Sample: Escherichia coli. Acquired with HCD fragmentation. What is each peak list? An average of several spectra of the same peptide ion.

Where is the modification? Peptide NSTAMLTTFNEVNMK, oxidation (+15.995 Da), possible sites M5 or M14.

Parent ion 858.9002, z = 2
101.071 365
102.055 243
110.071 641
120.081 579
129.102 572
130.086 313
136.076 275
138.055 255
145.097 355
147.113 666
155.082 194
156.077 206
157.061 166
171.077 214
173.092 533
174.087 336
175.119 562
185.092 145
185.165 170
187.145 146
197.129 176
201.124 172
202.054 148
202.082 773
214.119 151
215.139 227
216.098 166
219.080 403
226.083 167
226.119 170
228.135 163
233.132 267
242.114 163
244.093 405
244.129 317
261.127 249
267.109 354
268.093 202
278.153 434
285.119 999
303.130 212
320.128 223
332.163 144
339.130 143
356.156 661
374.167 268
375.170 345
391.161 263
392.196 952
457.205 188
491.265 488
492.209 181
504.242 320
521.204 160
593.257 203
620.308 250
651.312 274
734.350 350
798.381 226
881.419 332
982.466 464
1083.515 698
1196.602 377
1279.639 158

The modification is on M5: NSTAM(ox)LTTFNEVNMK. y3 at 392.196, y4 at 491.265 and y9 at 1083.515 can be explained by M5 but not by M14.

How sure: 99%
Ions assigned: {"b3-H2O": 285.119, "y3": 392.196, "b2": 202.082, "y9": 1083.515, "y1": 147.113, "b4-H2O": 356.156, "imm. F": 120.081, "y1-H2O": 129.102, "int(TA)": 173.092, "y4": 491.265, "y8": 982.466, "y2": 278.153, "int(NE)": 244.093, "int(AM(ox))": 219.080, "y10": 1196.602, "int(TA-CO)": 145.097, "y6": 734.350, "y3-NH3": 375.170, "a2": 174.087, "y7": 881.419, "y1-NH3": 130.086, "b4": 374.167, "int(FNE)": 391.161, "y5": 620.308, "y2-NH3": 261.127, "imm. E": 102.055, "int(LT)": 215.139, "int(TAM(ox))": 320.128, "b3": 303.130, "int(TA-H2O)": 155.082, "b5-CH4SO": 457.205, "int(TFNE)": 492.209, "int(LT-H2O)": 197.129, "int(NE-H2O)": 226.083, "int(NE-CO)": 216.098, "b5": 521.204, "y11-CH4SO": 1279.639, "int(VN)": 214.119, "int(LT-CO)": 187.145, "int(AM(ox)L)": 332.163}